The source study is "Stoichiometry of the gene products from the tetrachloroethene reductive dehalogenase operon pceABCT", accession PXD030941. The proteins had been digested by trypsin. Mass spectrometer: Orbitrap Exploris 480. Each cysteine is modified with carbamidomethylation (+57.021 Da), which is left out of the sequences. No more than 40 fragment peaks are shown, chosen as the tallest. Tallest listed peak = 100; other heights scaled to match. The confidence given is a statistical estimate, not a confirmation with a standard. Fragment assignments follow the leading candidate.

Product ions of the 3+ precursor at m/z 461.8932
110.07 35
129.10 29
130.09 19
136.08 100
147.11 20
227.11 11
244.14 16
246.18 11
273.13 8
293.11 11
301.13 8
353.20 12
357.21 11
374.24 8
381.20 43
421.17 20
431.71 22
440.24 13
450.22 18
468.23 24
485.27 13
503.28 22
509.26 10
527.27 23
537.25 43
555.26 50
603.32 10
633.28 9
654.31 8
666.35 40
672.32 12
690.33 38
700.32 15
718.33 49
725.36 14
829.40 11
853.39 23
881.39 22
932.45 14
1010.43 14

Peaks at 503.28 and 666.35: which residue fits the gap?
The separation is 163.07, consistent with tyrosine (Y) at residue mass 163.06.

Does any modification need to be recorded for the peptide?
Nope.

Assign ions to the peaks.
* 110.07 = Imm-H
* 129.10 = y1-H2O+
* 130.09 = y1-NH3+
* 136.08 = Imm-Y
* 147.11 = y1+
* 227.11 = b2-NH3+
* 244.14 = b2+
* 246.18 = y2+
* 293.11 = internal YE
* 353.20 = a3+
* 357.21 = y3-NH3+
* 374.24 = y3+
* 381.20 = b3+
* 421.17 = internal YEQ
* 440.24 = a4+
* 450.22 = b4-H2O+
* 468.23 = b4+
* 485.27 = y4-H2O+
* 503.28 = y4+
* 527.27 = a5+
* 537.25 = b5-H2O+
* 555.26 = b5+
* 666.35 = y5+
* 690.33 = a6+
* 700.32 = b6-H2O+
* 718.33 = b6+
* 829.40 = y6+
* 853.39 = a7+
* 881.39 = b7+
* 1010.43 = b8+

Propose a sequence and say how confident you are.
SRHSSYYEQVK
Est. probability: 99%

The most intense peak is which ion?
That peak, m/z 136.08, is Imm-Y: the immonium ion of tyrosine.

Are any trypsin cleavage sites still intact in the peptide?
The sequence shows 1: after R2.

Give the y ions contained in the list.
y1, y2, y3, y4, y5 and y6.

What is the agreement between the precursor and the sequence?
Calculation gives m/z 461.8932, hence an error of -0.1 ppm.